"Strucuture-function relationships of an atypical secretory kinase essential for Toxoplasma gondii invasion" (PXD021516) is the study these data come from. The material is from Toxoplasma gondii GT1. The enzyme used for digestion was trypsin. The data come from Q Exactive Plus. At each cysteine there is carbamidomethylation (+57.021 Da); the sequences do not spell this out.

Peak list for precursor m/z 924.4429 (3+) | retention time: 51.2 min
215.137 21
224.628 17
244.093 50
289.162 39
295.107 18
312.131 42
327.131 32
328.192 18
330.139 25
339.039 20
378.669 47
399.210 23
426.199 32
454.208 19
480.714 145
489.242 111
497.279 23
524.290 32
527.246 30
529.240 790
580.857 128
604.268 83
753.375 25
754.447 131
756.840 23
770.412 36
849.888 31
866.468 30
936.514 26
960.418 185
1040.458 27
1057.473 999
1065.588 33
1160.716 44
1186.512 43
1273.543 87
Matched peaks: 215.137: internal LT | 244.093: internal NE | 289.162: y2 | 312.131: b4-H2O | 330.139: b4 | 426.199: b5-NH3 | 454.208: internal PPMQ | 480.714: y8++ | 489.242: y4 | 529.240: y9++ | 604.268: y5 | 753.375: b8-NH3 | 866.468: b9-NH3 | 960.418: y8 | 1057.473: y9 | 1065.588: b11-H2O | 1186.512: y10 | 1273.543: y11
Candidates:
1. ANGSIVDLLTVNETASEPPMQDAENR (confidence 90%)
Mods: none; Chemical formula: C114H187N33O45S; Calculated mass: 2770.3080 Da; Backbone bonds with an ion: 8 of 25; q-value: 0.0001; Organism: Toxoplasma gondii; Residues the ladder does not order: A1-S4, I5-A15, P19-Q21, A23-E24, N25-R26